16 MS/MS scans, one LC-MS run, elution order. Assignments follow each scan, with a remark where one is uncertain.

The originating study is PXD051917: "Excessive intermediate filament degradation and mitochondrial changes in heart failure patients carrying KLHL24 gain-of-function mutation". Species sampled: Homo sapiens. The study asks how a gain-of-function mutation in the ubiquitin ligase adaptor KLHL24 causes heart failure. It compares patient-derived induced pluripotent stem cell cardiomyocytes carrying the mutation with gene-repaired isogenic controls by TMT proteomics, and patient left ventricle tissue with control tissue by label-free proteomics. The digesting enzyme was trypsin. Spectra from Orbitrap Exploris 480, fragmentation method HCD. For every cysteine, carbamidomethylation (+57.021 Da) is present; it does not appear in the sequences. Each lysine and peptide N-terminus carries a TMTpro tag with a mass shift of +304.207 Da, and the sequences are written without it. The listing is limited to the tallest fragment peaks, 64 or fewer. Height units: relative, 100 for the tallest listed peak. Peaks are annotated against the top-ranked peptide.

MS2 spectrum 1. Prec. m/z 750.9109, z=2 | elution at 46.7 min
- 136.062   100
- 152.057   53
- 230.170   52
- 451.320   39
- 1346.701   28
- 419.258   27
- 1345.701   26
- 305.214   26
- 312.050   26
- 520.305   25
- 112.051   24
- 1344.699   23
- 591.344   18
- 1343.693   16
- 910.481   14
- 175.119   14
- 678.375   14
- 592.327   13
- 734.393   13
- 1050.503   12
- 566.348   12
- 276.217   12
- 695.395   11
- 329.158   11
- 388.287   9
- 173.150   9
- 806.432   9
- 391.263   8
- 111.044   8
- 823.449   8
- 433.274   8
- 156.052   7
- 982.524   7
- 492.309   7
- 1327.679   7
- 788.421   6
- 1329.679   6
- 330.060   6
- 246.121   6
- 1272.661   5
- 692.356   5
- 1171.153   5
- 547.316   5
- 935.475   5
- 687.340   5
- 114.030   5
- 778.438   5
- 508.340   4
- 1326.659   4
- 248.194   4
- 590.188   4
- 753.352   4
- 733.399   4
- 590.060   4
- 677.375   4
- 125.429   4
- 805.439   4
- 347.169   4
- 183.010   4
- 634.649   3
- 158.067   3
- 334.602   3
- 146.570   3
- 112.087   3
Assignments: {"305.214": "tag ion", "391.263": "a1", "419.258": "b1", "451.320": "y1", "492.309": "a2", "520.305": "b2", "566.348": "y2", "591.344": "b3", "677.375": "y3-H2O", "678.375": "b4", "695.395": "y3", "778.438": "a5", "788.421": "b5-H2O", "805.439": "y4-H2O", "806.432": "b5", "823.449": "y4", "910.481": "y5", "935.475": "b6", "1050.503": "b7"}
First choice: NTASQEDK
Reliability: secure
Alternative assignments: nothing close
Modifications: only the fixed ones
Cleavages seen: 7 of 7
Taxon: Homo sapiens

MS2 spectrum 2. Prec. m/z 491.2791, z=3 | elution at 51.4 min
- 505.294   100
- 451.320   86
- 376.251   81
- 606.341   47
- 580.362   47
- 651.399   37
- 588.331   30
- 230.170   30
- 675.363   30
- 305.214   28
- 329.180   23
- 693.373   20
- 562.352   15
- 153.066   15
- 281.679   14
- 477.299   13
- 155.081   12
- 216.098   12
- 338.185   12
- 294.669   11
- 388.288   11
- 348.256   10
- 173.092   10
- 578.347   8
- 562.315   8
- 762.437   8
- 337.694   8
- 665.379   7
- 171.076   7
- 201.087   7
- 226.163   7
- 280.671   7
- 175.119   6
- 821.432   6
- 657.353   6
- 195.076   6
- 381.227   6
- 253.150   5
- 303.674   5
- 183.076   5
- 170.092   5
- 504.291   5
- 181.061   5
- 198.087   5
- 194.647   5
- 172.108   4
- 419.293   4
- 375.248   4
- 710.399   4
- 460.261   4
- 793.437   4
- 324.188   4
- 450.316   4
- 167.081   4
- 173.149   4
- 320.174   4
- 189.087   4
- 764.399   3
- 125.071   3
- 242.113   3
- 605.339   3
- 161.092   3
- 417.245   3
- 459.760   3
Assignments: {"161.092": "TS-CO internal", "171.076": "TS-H2O internal", "173.092": "AE-CO internal", "183.076": "AE-H2O internal", "189.087": "TS internal", "198.087": "SQ-H2O internal", "201.087": "AE internal", "216.098": "SQ internal", "226.163": "y1 2+", "281.679": "y2-H2O 2+", "305.214": "tag ion", "348.256": "a1", "376.251": "b1", "381.227": "y4-H2O 2+", "451.320": "y1", "477.299": "a2", "505.294": "b2", "562.352": "y2-H2O", "578.347": "a3", "580.362": "y2", "588.331": "b3-H2O", "606.341": "b3", "651.399": "y3", "665.379": "a4", "675.363": "b4-H2O", "693.373": "b4", "762.437": "y4-NH3", "793.437": "a5", "821.432": "b5"}
First choice: AETSQAEK
Reliability: secure
Alternative assignments: nothing close
Modifications: only the fixed ones
Cleavages seen: 7 of 7
Taxon: Homo sapiens

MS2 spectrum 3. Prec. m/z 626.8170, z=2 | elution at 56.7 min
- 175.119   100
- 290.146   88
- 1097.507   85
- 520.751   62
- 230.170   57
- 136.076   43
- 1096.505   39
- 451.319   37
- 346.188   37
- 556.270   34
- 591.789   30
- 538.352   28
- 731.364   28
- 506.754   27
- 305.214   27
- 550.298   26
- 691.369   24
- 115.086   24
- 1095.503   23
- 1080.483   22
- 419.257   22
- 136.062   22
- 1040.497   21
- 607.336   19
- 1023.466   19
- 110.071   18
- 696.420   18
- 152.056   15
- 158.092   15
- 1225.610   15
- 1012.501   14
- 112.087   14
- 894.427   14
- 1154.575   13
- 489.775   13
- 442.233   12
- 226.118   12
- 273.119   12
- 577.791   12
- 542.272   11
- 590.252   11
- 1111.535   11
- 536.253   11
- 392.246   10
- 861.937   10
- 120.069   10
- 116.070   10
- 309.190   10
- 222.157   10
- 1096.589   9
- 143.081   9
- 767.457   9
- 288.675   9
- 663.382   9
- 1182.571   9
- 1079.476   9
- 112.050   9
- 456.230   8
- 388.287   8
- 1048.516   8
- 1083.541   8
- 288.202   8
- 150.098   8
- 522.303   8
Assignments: {"112.087": "imm R-NH3", "158.092": "y1-NH3", "175.119": "y1", "273.119": "y2-NH3", "290.146": "y2", "305.214": "tag ion", "419.257": "b1", "522.303": "a2", "550.298": "b2", "590.252": "y5", "663.382": "b3"}
First choice: NMIGQDDR
Reliability: secure
Alternative assignments: nothing close
Modifications: only the fixed ones
Cleavages seen: 5 of 7
Taxon: Homo sapiens

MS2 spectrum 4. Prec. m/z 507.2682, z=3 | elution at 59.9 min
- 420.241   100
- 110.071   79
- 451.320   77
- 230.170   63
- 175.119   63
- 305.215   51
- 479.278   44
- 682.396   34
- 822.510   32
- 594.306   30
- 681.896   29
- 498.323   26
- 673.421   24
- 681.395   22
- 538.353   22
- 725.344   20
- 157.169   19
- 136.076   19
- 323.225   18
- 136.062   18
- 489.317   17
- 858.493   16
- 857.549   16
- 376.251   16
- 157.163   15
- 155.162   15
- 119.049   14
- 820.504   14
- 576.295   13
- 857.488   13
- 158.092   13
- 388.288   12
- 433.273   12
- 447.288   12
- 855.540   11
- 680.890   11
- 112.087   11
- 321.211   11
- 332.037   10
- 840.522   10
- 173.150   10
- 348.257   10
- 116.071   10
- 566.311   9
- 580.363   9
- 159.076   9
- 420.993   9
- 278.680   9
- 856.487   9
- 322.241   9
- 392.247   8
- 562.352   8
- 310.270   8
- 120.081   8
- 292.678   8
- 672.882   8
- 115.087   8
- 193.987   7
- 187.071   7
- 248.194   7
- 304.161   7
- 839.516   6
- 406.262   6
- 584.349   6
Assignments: {"305.215": "tag ion", "392.247": "a1", "420.241": "b1", "451.320": "y1", "479.278": "a2", "538.353": "y2", "566.311": "a3", "576.295": "b3-H2O", "594.306": "b3", "725.344": "b4"}
First choice: DSSMADASK
Reliability: secure
Alternative assignments: nothing close
Modifications: only the fixed ones
Cleavages seen: 5 of 8
Taxon: Homo sapiens

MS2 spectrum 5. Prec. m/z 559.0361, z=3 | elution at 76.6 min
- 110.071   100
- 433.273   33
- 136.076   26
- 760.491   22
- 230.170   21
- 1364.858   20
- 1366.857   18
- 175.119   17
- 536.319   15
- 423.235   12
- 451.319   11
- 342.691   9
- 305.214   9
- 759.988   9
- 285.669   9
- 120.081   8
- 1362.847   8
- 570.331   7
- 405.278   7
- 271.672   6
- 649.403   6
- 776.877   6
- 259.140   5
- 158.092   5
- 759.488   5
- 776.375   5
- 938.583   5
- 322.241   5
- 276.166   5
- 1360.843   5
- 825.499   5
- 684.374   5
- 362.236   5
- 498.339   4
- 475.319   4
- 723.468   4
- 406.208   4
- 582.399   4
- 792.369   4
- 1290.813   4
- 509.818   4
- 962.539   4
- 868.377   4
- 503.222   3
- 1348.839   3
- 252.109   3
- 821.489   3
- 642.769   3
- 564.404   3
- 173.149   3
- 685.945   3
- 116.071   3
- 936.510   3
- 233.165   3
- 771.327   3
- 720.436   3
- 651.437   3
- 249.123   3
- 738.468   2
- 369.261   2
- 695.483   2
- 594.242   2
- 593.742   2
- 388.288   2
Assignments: {"305.214": "tag ion", "369.261": "b1 2+", "451.319": "y1", "564.404": "y2", "651.437": "y3", "738.468": "y4", "825.499": "y5", "938.583": "y6"}
First choice: KLSSSLK
Reliability: probable
Alternative assignments: nothing close
Modifications: only the fixed ones
Cleavages seen: 6 of 6
Taxon: Homo sapiens
Probable second peptide in the scan: QHNPPSDRDAEHYDTAILFTR (5+, m/z 558.28): y1 175.119, y2 276.166, y3 423.235, y4 536.319, b2 570.331, y5 649.403, b3 684.374, y6 720.436, y7 821.489, y8 936.510

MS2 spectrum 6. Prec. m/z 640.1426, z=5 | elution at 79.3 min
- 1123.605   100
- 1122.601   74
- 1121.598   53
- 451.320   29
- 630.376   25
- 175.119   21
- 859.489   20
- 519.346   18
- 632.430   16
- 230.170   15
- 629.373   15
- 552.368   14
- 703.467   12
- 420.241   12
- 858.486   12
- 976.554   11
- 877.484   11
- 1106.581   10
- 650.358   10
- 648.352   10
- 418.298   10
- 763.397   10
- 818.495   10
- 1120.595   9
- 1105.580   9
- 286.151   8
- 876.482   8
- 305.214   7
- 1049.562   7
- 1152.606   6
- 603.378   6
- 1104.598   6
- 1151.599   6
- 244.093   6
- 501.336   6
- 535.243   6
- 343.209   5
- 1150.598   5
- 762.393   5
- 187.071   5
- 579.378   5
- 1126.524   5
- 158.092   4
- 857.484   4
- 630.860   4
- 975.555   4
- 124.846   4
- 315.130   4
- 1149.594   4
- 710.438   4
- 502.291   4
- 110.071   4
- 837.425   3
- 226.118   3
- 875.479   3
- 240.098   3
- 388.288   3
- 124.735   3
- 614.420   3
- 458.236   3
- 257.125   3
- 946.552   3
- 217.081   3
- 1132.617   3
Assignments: {"305.214": "tag ion", "420.241": "b1", "451.320": "y1", "579.378": "y2", "837.425": "b5"}
First choice: DSTQTPAVTPQSQPATTDSTVTVQK
Reliability: uncertain
Alternative assignments: LSRLHNQQALSSSIEEGLRMQAMHR (outside chance)
Another sequence also explains some of the peaks.

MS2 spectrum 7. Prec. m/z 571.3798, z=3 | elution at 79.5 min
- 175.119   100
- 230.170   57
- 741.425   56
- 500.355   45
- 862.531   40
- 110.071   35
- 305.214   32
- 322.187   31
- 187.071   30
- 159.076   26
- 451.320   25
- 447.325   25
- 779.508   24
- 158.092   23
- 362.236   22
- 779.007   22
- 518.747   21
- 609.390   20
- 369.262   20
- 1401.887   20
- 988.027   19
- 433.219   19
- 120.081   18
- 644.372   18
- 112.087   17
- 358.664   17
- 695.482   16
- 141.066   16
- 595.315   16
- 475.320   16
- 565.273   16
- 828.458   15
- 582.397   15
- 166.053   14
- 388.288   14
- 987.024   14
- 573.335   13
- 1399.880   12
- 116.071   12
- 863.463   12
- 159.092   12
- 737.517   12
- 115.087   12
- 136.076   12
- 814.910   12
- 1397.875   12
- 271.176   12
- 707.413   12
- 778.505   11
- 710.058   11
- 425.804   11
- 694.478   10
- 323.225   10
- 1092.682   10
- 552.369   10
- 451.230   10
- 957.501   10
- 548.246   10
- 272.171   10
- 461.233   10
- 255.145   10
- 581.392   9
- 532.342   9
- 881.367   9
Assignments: {"305.214": "tag ion", "369.262": "b1 2+", "425.804": "b2 2+", "451.320": "y1", "552.369": "y2", "609.390": "y3", "737.517": "b1", "862.531": "y6"}
First choice: KLPGVGTK
Reliability: probable
Alternative assignments: nothing close
Modifications: only the fixed ones
Cleavages seen: 5 of 7
Taxon: Homo sapiens

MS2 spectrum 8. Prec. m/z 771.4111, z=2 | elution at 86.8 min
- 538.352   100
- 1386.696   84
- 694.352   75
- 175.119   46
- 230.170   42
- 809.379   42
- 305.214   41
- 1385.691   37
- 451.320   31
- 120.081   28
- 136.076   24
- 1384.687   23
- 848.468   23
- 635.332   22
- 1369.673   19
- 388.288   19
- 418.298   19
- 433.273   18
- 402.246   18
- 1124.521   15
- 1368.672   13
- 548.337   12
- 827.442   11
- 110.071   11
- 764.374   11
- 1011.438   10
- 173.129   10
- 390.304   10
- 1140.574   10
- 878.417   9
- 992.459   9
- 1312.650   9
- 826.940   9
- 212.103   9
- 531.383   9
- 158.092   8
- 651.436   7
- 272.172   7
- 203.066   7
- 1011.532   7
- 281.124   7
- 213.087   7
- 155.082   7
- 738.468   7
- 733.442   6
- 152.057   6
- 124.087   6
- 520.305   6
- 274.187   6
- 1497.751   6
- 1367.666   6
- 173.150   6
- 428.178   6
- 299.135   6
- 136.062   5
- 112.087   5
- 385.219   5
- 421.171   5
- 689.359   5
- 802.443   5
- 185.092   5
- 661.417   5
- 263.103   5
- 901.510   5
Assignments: {"112.087": "imm R-NH3", "136.076": "imm Y", "158.092": "y1-NH3", "175.119": "y1", "274.187": "y2", "305.214": "tag ion", "385.219": "y3-NH3", "390.304": "a1", "402.246": "y3", "418.298": "b1", "421.171": "YEQ internal", "531.383": "b2", "694.352": "y5", "733.442": "b4", "809.379": "y6", "848.468": "b5", "1011.438": "y8", "1011.532": "b6", "1124.521": "y9", "1140.574": "b7"}
First choice: LLSDDYEQVR
Reliability: secure
Alternative assignments: nothing close
Modifications: only the fixed ones
Cleavages seen: 8 of 9
Taxon: Homo sapiens

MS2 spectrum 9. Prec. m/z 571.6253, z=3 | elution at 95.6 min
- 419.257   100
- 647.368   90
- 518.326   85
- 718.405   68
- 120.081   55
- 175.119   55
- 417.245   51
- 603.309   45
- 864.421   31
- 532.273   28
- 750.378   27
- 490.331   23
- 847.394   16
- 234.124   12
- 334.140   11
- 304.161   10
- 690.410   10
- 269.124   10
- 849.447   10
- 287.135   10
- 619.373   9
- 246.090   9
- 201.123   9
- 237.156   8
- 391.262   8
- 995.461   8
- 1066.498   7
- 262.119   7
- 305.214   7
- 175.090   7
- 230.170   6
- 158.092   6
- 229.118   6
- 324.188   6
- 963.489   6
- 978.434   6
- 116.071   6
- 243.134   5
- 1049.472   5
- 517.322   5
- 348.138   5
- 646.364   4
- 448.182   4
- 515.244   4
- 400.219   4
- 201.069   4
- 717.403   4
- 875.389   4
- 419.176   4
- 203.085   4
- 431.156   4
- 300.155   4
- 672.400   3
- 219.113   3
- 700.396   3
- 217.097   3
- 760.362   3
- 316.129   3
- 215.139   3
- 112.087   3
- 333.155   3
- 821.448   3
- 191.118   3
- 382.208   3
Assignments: {"112.087": "imm R-NH3", "120.081": "imm F", "158.092": "y1-NH3", "175.090": "AM-CO internal", "175.119": "y1", "191.118": "FA-CO internal", "201.123": "VE-CO internal", "203.085": "AM internal", "215.139": "IE-CO internal", "219.113": "FA internal", "229.118": "VE internal", "234.124": "NF-CO internal", "243.134": "IE internal", "246.090": "MN internal", "262.119": "NF internal", "287.135": "y2-NH3", "300.155": "VEA internal", "304.161": "y2", "305.214": "tag ion", "333.155": "NFA internal", "334.140": "FAD internal", "391.262": "a1", "400.219": "y3-NH3", "417.245": "y3", "419.257": "b1", "448.182": "NFAD internal", "490.331": "a2", "515.244": "y4-NH3", "518.326": "b2", "532.273": "y4", "603.309": "y5", "619.373": "a3", "647.368": "b3", "690.410": "a4", "700.396": "b4-H2O", "718.405": "b4", "750.378": "y6", "821.448": "a5", "847.394": "y7-NH3", "849.447": "b5", "864.421": "y7", "963.489": "b6", "978.434": "y8-NH3", "995.461": "y8", "1049.472": "y9-NH3", "1066.498": "y9"}
First choice: NVEAMNFADIER
Reliability: secure
Alternative assignments: nothing close
Modifications: only the fixed ones
Cleavages seen: 11 of 11
Taxon: Homo sapiens

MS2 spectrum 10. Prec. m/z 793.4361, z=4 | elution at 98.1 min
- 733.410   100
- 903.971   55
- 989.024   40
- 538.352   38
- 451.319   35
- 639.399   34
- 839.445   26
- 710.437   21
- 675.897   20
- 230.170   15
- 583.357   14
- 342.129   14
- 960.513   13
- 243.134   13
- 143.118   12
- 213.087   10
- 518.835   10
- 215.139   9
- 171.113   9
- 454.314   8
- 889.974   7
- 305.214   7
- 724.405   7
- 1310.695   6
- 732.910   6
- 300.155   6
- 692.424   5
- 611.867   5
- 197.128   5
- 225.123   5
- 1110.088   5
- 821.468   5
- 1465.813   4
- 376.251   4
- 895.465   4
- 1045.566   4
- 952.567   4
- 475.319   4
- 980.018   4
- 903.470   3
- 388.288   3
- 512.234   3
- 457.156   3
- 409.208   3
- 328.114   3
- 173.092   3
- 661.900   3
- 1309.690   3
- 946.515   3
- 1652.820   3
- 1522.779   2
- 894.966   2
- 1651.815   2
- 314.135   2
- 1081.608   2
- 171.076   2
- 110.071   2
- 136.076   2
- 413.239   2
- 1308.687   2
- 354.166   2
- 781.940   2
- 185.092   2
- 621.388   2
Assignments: {"143.118": "IG-CO internal", "171.113": "IG internal", "173.092": "AT internal", "185.092": "DP-CO internal", "213.087": "DP internal", "215.139": "EI-CO internal", "225.123": "EI-H2O internal", "243.134": "EI internal", "300.155": "EIG internal", "305.214": "tag ion", "328.114": "DPD internal", "342.129": "PDE internal", "376.251": "b1", "413.239": "EIGI internal", "451.319": "y1", "454.314": "b3 2+", "457.156": "DPDE internal", "475.319": "b2", "512.234": "PDEIG internal", "518.835": "b4 2+", "538.352": "y2", "583.357": "b5 2+", "611.867": "b6 2+", "621.388": "y3-H2O", "639.399": "y3", "675.897": "b7 2+", "692.424": "y4-H2O", "710.437": "y4", "724.405": "b8-H2O 2+", "733.410": "b8 2+", "781.940": "b9 2+", "821.468": "y5-H2O", "839.445": "b10 2+", "894.966": "b11-H2O 2+", "895.465": "b11-NH3 2+", "903.971": "b11 2+", "952.567": "y6", "960.513": "b12 2+", "980.018": "b13-H2O 2+", "989.024": "b13 2+", "1045.566": "b14 2+", "1081.608": "y7", "1110.088": "b15 2+", "1308.687": "b19-NH3 2+", "1465.813": "b8"}
First choice: AVKEEGQDPDEIGIELEATSK
Reliability: secure
Alternative assignments: nothing close
Modifications: only the fixed ones
Cleavages seen: 19 of 20
Taxon: Homo sapiens

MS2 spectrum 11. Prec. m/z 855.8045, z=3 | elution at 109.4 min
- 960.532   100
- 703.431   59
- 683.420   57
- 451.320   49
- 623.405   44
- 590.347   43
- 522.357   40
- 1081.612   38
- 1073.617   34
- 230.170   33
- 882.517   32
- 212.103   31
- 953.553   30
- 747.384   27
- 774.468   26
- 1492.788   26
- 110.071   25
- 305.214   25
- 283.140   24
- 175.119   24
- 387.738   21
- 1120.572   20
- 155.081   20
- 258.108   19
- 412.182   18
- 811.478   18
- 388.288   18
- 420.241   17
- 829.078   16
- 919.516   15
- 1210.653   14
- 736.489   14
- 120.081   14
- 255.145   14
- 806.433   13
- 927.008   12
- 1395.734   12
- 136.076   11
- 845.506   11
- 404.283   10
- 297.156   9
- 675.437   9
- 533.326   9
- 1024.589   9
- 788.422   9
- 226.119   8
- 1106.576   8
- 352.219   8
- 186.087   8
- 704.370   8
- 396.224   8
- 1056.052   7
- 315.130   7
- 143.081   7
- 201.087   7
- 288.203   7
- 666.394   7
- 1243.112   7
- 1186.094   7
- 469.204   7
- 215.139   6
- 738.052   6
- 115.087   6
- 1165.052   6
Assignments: {"115.087": "AA-CO internal", "143.081": "AA internal", "155.081": "PG internal", "175.119": "y1", "186.087": "GGA internal", "201.087": "AE internal", "212.103": "PGG internal", "226.119": "QP internal", "258.108": "AAD internal", "283.140": "PGGA internal", "288.203": "y2", "297.156": "AQP internal", "305.214": "tag ion", "315.130": "GGAE internal", "396.224": "PQAV internal", "412.182": "PGGAE internal", "420.241": "b1", "469.204": "PGGAEG internal", "533.326": "b2", "590.347": "b3", "666.394": "y6-NH3", "675.437": "a4", "683.420": "y6", "703.431": "b4", "774.468": "b5", "811.478": "y7", "845.506": "b6", "882.517": "y8", "953.553": "y9", "960.532": "b7", "1024.589": "y10", "1073.617": "b8", "1081.612": "y11", "1210.653": "y12", "1395.734": "y15", "1492.788": "y16"}
First choice: DLGLAADLPGGAEGAAAQPQAVLR
Reliability: secure
Alternative assignments: nothing close
Modifications: only the fixed ones
Cleavages seen: 18 of 23
Taxon: Homo sapiens

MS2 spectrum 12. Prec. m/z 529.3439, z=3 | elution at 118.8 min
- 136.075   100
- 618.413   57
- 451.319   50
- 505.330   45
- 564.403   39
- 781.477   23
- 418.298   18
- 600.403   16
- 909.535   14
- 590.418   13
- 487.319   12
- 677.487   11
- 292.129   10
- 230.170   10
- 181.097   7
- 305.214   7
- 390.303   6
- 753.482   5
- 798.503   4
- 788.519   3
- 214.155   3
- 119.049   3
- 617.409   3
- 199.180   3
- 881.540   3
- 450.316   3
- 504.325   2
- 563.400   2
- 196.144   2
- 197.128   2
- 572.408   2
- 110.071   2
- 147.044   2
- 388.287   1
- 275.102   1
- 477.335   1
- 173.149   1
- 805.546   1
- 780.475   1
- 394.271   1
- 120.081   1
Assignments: {"136.075": "imm Y", "292.129": "YQ internal", "305.214": "tag ion", "390.303": "a1", "418.298": "b1", "451.319": "y1", "477.335": "a2", "487.319": "b2-H2O", "505.330": "b2", "564.403": "y2", "590.418": "a3", "600.403": "b3-H2O", "618.413": "b3", "677.487": "y3", "753.482": "a4", "781.477": "b4", "788.519": "y4-NH3", "805.546": "y4", "881.540": "a5", "909.535": "b5"}
First choice: ISIYQIIK
Reliability: secure
Alternative assignments: nothing close
Modifications: only the fixed ones
Cleavages seen: 7 of 7
Taxon: Homo sapiens

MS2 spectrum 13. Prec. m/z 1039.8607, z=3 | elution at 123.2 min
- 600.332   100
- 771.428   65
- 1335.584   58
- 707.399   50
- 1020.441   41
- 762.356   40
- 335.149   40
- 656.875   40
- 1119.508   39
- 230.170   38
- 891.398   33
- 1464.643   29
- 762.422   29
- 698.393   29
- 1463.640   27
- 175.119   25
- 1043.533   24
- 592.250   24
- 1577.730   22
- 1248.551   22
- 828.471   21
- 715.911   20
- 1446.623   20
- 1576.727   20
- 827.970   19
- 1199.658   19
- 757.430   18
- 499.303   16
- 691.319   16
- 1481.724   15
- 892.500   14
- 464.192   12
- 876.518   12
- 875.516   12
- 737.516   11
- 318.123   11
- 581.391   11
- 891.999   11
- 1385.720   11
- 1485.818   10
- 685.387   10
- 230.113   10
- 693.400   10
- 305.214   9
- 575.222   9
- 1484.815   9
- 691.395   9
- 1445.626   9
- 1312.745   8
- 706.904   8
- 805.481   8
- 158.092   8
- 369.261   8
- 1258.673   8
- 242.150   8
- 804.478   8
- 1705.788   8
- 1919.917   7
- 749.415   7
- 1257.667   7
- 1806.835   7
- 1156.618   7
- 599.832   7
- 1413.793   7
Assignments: {"158.092": "y1-NH3", "175.119": "y1", "230.113": "TQ internal", "242.150": "QL internal", "305.214": "tag ion", "318.123": "y2-NH3", "335.149": "y2", "369.261": "b1 2+", "464.192": "y3", "499.303": "b3 2+", "575.222": "y4-NH3", "592.250": "y4", "600.332": "b5 2+", "656.875": "b6 2+", "691.319": "y5", "698.393": "b7-H2O 2+", "707.399": "b7 2+", "737.516": "b1", "762.356": "y6", "762.422": "b8-H2O 2+", "771.428": "b8 2+", "827.970": "b9 2+", "828.471": "b9 2+ M+1", "891.398": "y7", "891.999": "b10 2+", "892.500": "b10 2+ M+1", "1020.441": "y8", "1119.508": "y9", "1199.658": "b5", "1248.551": "y10", "1312.745": "b6", "1335.584": "y11", "1413.793": "b7", "1445.626": "y12-H2O", "1446.623": "y12-NH3", "1463.640": "y12", "1464.643": "y12 M+1", "1576.727": "y13", "1577.730": "y13 M+1"}
First choice: KMESDLTQLQSEVEEAVQECR
Reliability: secure
Alternative assignments: nothing close
Modifications: only the fixed ones
Cleavages seen: 18 of 20
Taxon: Homo sapiens

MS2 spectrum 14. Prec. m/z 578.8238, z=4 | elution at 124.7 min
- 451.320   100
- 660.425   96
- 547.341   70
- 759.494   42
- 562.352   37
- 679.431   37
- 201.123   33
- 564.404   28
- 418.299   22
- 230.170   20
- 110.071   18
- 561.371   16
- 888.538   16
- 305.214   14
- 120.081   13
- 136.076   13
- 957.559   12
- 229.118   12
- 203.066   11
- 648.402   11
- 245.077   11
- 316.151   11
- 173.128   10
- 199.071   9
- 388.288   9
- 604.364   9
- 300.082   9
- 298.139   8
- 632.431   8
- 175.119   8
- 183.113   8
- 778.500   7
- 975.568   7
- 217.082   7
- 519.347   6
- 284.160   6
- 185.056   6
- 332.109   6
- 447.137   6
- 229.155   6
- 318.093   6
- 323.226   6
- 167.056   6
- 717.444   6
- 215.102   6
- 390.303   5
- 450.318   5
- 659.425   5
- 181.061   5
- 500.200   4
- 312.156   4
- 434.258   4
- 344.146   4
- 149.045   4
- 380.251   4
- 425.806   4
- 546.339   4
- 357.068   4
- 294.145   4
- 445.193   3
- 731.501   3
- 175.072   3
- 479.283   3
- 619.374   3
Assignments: {"173.128": "SL-CO internal", "175.072": "DS-CO internal", "183.113": "SL-H2O internal", "185.056": "DS-H2O internal", "199.071": "ES-H2O internal", "201.123": "SL internal", "203.066": "DS internal", "215.102": "VD internal", "217.082": "ES internal", "229.118": "VE internal", "245.077": "DE internal", "298.139": "VES-H2O internal", "300.082": "DSD-H2O internal", "305.214": "tag ion", "316.151": "VES internal", "318.093": "DSD internal", "332.109": "SDE internal", "344.146": "DEV internal", "390.303": "a1", "418.299": "b1", "445.193": "ESLD internal", "447.137": "DSDE internal", "451.320": "y1", "519.347": "a2", "547.341": "b2", "564.404": "y2", "632.431": "a3", "660.425": "b3", "679.431": "y3", "731.501": "a4", "759.494": "b4", "778.500": "y4", "888.538": "b5", "957.559": "b6-H2O", "975.568": "b6"}
First choice: LELVESLDSDEVDLK
Reliability: secure
Alternative assignments: nothing close
Modifications: only the fixed ones
Cleavages seen: 10 of 14
Taxon: Homo sapiens

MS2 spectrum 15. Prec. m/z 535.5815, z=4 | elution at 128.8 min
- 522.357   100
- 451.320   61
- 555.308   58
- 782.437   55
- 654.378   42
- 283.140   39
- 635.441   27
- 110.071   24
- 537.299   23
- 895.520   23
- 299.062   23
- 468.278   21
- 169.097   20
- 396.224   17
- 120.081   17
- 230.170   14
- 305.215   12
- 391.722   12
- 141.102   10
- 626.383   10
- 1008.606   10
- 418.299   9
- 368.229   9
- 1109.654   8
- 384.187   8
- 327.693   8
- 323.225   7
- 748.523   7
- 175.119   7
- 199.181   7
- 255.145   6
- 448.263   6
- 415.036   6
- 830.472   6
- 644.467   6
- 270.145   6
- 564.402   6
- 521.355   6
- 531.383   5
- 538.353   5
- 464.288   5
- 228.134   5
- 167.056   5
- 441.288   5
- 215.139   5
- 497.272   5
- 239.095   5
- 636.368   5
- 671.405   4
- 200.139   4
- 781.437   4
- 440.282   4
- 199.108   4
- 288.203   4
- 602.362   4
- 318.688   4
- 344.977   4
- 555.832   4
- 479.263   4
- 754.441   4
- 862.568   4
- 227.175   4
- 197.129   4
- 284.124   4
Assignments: {"141.102": "PA-CO internal", "169.097": "PA internal", "197.129": "LT-H2O internal", "199.108": "TP internal", "199.181": "LL-CO internal", "200.139": "VQ-CO internal", "215.139": "LT internal", "227.175": "LL internal", "228.134": "VQ internal", "270.145": "TPA internal", "283.140": "PAN internal", "305.215": "tag ion", "384.187": "TPAN internal", "396.224": "PANL internal", "440.282": "a1", "451.320": "y1", "468.278": "b1", "522.357": "y2", "537.299": "b2-H2O", "555.308": "b2", "626.383": "a3", "635.441": "y3", "636.368": "b3-H2O", "654.378": "b3", "748.523": "y4", "754.441": "a4", "782.437": "b4", "862.568": "y5", "895.520": "b5", "1008.606": "b6", "1109.654": "b7"}
First choice: YSVQLLTPANLLAK
Reliability: secure
Alternative assignments: nothing close
Modifications: only the fixed ones
Cleavages seen: 12 of 13
Taxon: Homo sapiens

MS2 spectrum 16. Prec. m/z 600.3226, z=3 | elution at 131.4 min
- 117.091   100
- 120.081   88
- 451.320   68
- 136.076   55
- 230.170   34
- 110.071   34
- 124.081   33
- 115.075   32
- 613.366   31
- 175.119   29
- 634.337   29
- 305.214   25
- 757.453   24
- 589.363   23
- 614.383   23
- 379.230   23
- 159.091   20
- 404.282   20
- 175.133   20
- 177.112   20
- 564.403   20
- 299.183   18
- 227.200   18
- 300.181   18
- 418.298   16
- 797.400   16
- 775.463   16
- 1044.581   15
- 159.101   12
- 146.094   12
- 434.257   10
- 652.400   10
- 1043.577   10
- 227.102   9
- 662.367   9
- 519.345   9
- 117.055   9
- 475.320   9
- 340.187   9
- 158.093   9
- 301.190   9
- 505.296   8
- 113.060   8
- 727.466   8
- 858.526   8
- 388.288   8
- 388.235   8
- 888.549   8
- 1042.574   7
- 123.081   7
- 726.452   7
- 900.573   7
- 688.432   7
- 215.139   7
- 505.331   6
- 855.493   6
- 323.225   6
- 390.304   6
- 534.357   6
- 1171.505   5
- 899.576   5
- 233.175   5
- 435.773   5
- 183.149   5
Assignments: {"120.081": "imm F", "136.076": "imm Y", "158.093": "y1-NH3", "175.119": "y1", "305.214": "tag ion", "340.187": "ELP internal", "434.257": "b1", "505.296": "b2", "613.366": "y5", "634.337": "b3", "726.452": "y6", "797.400": "b4", "855.493": "y7"}
First choice: EAEYFELPELVR
Reliability: secure
Alternative assignments: nothing close
Modifications: only the fixed ones
Cleavages seen: 8 of 11
Taxon: Homo sapiens
Probable second peptide in the scan: VANVSLLALYK (3+, m/z 600.38): y1 451.320, b2 475.320, b3 589.363, y2 614.383, b4 688.432, y3 727.466, b5 775.463, b6 888.549